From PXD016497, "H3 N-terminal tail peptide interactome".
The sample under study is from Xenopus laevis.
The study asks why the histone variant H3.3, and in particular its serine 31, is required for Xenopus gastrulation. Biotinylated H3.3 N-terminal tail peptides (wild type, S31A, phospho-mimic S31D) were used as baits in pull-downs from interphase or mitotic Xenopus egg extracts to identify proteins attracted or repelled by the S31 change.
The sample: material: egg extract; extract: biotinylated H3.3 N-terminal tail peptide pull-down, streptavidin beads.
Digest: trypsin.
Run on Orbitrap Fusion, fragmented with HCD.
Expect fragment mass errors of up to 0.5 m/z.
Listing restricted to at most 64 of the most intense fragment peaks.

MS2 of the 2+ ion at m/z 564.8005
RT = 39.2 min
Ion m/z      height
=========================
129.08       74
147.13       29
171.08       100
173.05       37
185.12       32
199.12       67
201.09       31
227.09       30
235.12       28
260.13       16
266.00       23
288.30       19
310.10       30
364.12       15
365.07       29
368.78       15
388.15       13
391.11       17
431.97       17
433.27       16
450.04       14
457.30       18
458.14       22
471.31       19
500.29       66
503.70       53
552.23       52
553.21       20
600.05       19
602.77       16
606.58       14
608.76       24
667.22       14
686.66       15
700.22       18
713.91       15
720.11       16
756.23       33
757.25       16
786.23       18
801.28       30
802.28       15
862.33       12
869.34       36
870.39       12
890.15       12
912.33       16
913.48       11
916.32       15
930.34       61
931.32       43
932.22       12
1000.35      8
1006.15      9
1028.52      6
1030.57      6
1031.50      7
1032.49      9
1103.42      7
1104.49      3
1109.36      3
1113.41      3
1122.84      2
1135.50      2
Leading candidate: VVETFSGVYK
Est. probability: 95%
Theoretical neutral mass: 1127.5863 Da; Precursor mass error: +0.2 ppm; Bonds covered: 5 of 9; From protein: 40S ribosomal protein S7 (rps7.S, A0A1L8G577); Neutral mass: 1127.586 Da; Stretches of unproven order: S6-Y9
Peak labels: 129.08 -> y1-H2O, 147.13 -> y1, 171.08 -> a2, 199.12 -> b2, 310.10 -> y2 or b3-H2O, 391.11 -> y3-H2O, 553.21 -> y5, 700.22 -> y6, 801.28 -> y7, 802.28 -> y7 iso1, 912.33 -> y8-H2O, 913.48 -> y8-H2O iso1, 930.34 -> y8, 931.32 -> y8 iso1